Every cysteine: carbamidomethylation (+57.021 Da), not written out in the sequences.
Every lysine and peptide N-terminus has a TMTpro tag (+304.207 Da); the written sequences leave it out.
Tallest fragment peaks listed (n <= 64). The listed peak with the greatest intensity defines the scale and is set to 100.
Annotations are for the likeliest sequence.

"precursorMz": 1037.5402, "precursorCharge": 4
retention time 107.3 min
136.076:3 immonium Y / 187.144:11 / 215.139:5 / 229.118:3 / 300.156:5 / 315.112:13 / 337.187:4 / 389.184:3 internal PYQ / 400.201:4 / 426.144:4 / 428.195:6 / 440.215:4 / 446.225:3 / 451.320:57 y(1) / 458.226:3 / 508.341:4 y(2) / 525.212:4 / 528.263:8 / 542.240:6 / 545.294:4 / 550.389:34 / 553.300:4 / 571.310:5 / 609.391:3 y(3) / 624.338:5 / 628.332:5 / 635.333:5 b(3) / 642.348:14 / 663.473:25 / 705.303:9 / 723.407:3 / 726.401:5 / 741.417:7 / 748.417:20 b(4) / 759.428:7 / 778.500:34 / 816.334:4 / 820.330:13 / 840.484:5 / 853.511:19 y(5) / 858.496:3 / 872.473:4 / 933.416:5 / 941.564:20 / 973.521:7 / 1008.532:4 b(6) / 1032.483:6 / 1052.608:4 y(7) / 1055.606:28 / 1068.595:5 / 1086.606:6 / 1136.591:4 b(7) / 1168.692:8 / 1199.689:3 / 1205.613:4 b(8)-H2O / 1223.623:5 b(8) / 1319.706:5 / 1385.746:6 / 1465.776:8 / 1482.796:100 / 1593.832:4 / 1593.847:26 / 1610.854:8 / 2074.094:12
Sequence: SQDLPYQSLSIDTFSYLNDEYVVIAQPFTGK
Chance of being right: 90%
Runners-up: none close
Modifications: only the fixed ones | Elemental formula: C178[13C]14H290N38[15N]4O59 | Error: -0.4 ppm | Bond coverage: 10 of 30 | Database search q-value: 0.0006 | Protein match: Leucine-rich glioma-inactivated protein 1 (Lgi1, Q8K4Y5) | Residues: 229-259 | Species: Rattus norvegicus | Measured neutral mass: 4146.132 Da | Stretches of unproven order: S1-D3, P5-Y6, L9-I24, A25-Q26, P27-F28

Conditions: This sample is of Rattus norvegicus origin. The sample: material: hippocampus; time: young adult (8 weeks old at start); tmt mix: ethanol gavage and water gavage rats; fraction: 4. The digestion used trypsin. For these measurements the instrument was Q Exactive HF.